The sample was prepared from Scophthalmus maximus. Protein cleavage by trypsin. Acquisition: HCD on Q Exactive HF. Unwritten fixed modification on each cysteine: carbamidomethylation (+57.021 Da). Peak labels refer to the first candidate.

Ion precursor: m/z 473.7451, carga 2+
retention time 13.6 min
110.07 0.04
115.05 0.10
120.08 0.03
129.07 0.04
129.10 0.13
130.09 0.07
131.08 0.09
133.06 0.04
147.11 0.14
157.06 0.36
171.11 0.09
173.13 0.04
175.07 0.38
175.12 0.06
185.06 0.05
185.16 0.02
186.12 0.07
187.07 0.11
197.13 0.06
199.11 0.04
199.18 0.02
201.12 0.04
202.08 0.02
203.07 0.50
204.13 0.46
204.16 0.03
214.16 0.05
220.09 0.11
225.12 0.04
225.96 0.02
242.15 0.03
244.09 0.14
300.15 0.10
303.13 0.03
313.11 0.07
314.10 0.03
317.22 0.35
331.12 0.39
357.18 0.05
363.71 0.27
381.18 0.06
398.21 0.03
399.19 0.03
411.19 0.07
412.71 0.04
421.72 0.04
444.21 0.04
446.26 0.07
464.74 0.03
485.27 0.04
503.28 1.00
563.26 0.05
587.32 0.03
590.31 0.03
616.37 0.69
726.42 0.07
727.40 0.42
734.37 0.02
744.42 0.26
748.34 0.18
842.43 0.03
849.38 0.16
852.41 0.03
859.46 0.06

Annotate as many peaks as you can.
y1	147.11
y2	204.13
y3	317.22
y4	446.26
y5	503.28
y6	616.37
y7	744.42
y8	859.46
b2	203.07
b3	331.12
b4	444.21
y1-H2O	129.10
y1-NH3	130.09
y2-H2O	186.12
y5-H2O	485.27
y7-H2O	726.42
y7-NH3	727.40
y7-H2O²⁺	363.71
y8-NH3	842.43
y8-NH3²⁺	421.72
b2-H2O	185.06
b3-H2O	313.11
b3-NH3	314.10
a2	175.07
a3	303.13
precursor-H2O²⁺	464.74
int LG	171.11
int GE	187.07
int QL-CO	214.16
int QL	242.15
int DQ	244.09
int LGE	300.15
int DQL	357.18

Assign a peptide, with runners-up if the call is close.
SDQLGELGK - confident

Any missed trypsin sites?
Zero missed sites.